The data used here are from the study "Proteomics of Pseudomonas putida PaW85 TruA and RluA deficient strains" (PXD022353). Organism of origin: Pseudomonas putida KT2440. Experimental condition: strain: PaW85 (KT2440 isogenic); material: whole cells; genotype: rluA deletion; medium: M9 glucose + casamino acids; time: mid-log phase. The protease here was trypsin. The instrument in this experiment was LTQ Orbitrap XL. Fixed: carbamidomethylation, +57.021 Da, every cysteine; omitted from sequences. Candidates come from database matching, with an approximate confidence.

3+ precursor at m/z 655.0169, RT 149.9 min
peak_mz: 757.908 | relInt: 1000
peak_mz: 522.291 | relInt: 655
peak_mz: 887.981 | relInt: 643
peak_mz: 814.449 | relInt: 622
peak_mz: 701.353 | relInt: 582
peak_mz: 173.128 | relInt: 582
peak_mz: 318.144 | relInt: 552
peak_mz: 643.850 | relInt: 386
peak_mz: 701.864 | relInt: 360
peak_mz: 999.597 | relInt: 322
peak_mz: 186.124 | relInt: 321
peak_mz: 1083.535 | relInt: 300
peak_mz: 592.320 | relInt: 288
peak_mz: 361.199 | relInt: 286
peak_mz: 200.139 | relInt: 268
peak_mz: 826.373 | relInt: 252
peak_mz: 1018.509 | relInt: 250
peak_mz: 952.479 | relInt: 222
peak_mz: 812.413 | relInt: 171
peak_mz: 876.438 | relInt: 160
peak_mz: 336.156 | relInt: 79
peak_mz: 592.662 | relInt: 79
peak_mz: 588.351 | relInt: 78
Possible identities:
1. STFLIDKDGVLRQEWR - 90%
Modifications: none
Formula: C88H139N25O26
Theoretical neutral mass: 1962.0323 Da
Share of listed intensity explained: 50%
Bonds covered: 6 of 15
From protein: thioredoxin-dependent peroxiredoxin (PP_1235, Q88NH4)
Location: 121-136
Taxon: Pseudomonas putida
Order taken from the database: S1-T2, I5-D6, K7-D8, G9-E14, W15-R16
Annotation:
peak_mz: 757.908 | relInt: 1000 | ion: y12²⁺
peak_mz: 522.291 | relInt: 655 | ion: y8²⁺
peak_mz: 887.981 | relInt: 643 | ion: y14²⁺
peak_mz: 814.449 | relInt: 622 | ion: y13²⁺
peak_mz: 701.353 | relInt: 582 | ion: ?
peak_mz: 173.128 | relInt: 582 | ion: ?
peak_mz: 318.144 | relInt: 552 | ion: b3-H2O
peak_mz: 643.850 | relInt: 386 | ion: y10²⁺
peak_mz: 701.864 | relInt: 360 | ion: ?
peak_mz: 999.597 | relInt: 322 | ion: ?
peak_mz: 186.124 | relInt: 321 | ion: ?
peak_mz: 1083.535 | relInt: 300 | ion: ?
peak_mz: 592.320 | relInt: 288 | ion: ?
peak_mz: 361.199 | relInt: 286 | ion: y2
peak_mz: 200.139 | relInt: 268 | ion: ?
peak_mz: 826.373 | relInt: 252 | ion: ?
peak_mz: 1018.509 | relInt: 250 | ion: ?
peak_mz: 952.479 | relInt: 222 | ion: ?
peak_mz: 812.413 | relInt: 171 | ion: ?
peak_mz: 876.438 | relInt: 160 | ion: ?
peak_mz: 336.156 | relInt: 79 | ion: b3
peak_mz: 592.662 | relInt: 79 | ion: ?
peak_mz: 588.351 | relInt: 78 | ion: ?